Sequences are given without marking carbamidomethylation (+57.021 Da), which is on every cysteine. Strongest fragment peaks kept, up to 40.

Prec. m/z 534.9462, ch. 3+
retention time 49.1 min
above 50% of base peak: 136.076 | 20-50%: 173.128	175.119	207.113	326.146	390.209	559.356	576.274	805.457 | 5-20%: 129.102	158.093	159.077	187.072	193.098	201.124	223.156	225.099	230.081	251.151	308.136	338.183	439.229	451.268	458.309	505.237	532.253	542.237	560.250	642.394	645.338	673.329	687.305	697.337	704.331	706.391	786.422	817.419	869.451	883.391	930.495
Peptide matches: {"AYTSHLILQADTNR": "confident, 99%"}
PTMs: none
Chemical formula: C69H111N21O23
Share of listed intensity explained: 74%
Backbone bonds with an ion: 8 of 13
Organism: Proteus mirabilis
Fragment assignments: 136.076 [immonium Y]; 390.209 [y3]; 207.113 [a2]; 576.274 [y5]; 175.119 [y1]; 326.146 [internal-TSH]; 505.237 [y4]; 673.329 [b6]; 704.331 [y6]; 817.419 [y7]; 687.305 [y6-NH3]; 439.229 [internal-TSHL]; 930.495 [y8]; 159.077 [internal-AD-CO]; 786.422 [b7]; 560.250 [b5]; 225.099 [internal-SH]; 645.338 [a6]; 308.136 [internal-TSH-H2O]; 251.151 [internal-HL]; 451.268 [internal-SHLI]; 542.237 [b5-H2O]; 158.093 [y1-NH3]; 338.183 [internal-SHL]; 223.156 [internal-HL-CO]; 187.072 [internal-AD]; 532.253 [a5]

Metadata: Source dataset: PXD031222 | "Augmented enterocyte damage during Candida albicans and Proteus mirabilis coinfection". The study covers Candida albicans and Proteus mirabilis HI4320. Experimental condition: strain: HI4320; medium: KBM cell culture medium; treatment: none (unconditioned medium); time: 5 h. Proteolysis was carried out with trypsin. Acquired on Q Exactive HF.